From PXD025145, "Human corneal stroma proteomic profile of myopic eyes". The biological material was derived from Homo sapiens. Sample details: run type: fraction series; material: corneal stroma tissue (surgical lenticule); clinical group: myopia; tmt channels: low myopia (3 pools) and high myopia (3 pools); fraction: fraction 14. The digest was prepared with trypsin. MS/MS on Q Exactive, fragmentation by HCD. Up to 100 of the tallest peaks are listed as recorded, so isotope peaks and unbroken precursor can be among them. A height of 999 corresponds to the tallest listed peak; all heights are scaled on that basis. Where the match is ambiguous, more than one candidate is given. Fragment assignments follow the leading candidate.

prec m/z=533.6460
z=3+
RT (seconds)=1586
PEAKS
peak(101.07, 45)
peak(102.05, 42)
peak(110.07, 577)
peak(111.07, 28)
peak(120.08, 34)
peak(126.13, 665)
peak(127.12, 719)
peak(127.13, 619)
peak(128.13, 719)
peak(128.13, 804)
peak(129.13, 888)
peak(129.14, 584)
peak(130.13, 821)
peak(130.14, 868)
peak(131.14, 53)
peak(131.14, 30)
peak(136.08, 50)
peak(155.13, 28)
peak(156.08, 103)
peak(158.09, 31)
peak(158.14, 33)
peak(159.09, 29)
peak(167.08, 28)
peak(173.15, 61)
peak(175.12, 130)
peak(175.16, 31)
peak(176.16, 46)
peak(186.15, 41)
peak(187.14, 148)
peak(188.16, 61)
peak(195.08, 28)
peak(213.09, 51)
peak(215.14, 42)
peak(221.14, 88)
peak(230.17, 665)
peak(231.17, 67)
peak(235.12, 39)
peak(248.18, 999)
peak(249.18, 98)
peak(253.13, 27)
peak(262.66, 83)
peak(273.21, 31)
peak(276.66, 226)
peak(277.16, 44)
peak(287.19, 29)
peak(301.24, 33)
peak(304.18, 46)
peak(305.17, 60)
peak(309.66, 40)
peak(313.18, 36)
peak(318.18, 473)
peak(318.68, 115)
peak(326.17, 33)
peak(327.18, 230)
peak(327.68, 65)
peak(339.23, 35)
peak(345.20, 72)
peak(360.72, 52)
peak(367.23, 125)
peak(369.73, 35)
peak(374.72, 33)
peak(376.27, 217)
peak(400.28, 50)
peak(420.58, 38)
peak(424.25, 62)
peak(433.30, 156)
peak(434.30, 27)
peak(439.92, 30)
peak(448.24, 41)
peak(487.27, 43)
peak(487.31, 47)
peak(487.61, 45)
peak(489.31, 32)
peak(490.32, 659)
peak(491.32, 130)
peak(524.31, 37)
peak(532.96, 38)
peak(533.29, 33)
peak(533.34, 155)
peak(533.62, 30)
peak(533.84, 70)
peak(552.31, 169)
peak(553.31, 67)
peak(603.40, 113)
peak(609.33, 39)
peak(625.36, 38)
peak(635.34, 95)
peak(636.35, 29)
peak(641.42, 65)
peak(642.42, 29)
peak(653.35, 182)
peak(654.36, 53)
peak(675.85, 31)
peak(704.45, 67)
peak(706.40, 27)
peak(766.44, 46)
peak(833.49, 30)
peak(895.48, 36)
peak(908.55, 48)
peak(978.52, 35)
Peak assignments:
| m/z | ion |
|---|---|
| 101.07 | imm. Q |
| 102.05 | imm. E |
| 110.07 | imm. H |
| 111.07 | imm. H M+1 |
| 126.13 | reporter |
| 127.12 | reporter |
| 127.13 | reporter |
| 128.13 | reporter |
| 128.13 | reporter |
| 129.13 | reporter |
| 129.14 | reporter |
| 130.13 | reporter |
| 130.14 | reporter |
| 131.14 | reporter |
| 131.14 | reporter |
| 187.14 | int. TL-28 |
| 215.14 | int. TL |
| 230.17 | intact tag |
| 231.17 | intact tag M+1 |
| 276.66 | b3^2 |
| 277.16 | b3^2 M+1 |
| 318.18 | b4-18^2 |
| 318.68 | b4-18^2 M+1 |
| 327.18 | b4^2 |
| 327.68 | b4^2 M+1 |
| 339.23 | a1 |
| 367.23 | b1 |
| 374.72 | b5-18^2 |
| 376.27 | y1 |
| 424.25 | b2 |
| 433.30 | y2 |
| 434.30 | y2 M+1 |
| 448.24 | b6^2 |
| 490.32 | y3 |
| 491.32 | y3 M+1 |
| 524.31 | y8^2 |
| 552.31 | b3 |
| 553.31 | b3 M+1 |
| 603.40 | y4 |
| 625.36 | a4 |
| 635.34 | b4-18 |
| 636.35 | b4-18 M+1 |
| 653.35 | b4 |
| 654.36 | b4 M+1 |
| 704.45 | y5 |
| 766.44 | b5 |
| 833.49 | y6 |
| 895.48 | b6 |
| 978.52 | b7-18 |
Best candidate: (tmt)-HGQTLETLGGK(tmt)
Match confidence: very high, 99%
Modified residues: a TMT 6/10/11-plex tag on the N-terminus and a TMT 6/10/11-plex tag on K11
Molecular formula: C64[13C]8H121N17[15N]2O21
Theoretical neutral mass: 1597.9194 Da
Matched intensity: 78%
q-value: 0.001
Organism: Homo sapiens
Peptide ends: one end was not made by the enzyme
Order not shown by the fragments: none